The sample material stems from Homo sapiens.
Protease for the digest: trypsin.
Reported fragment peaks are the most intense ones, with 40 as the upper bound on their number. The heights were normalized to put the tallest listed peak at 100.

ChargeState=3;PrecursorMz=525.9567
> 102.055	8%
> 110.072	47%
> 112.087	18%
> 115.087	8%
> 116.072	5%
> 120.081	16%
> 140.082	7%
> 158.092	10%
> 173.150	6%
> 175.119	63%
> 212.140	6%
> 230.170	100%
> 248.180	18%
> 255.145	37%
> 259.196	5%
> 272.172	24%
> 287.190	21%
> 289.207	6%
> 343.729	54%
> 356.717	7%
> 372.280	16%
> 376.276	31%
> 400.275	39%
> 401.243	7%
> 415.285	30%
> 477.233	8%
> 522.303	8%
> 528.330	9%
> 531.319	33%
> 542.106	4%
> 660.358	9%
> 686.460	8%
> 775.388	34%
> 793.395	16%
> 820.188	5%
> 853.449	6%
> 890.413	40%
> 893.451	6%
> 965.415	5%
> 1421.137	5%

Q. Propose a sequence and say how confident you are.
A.
* (tmt)-GLMEDDGK(tmt)PR: very strong, 99%

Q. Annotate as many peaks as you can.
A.
mz,ion
175.119,y1
272.172,y2
686.460,y4
343.729,y4++
401.243,y5++
287.190,b1
400.275,b2
531.319,b3
660.358,b4
775.388,b5
890.413,b6
158.092,y1-NH3
255.145,y2-NH3
259.196,a1
372.280,a2
415.285,internal GK(tmt)
102.055,imm E
112.087,imm R-NH3
230.170,tag ion

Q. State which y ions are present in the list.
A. y1, y2, y4 and y5.

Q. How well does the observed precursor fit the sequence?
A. The error is -0.6 ppm, given a calculated m/z of 525.9570.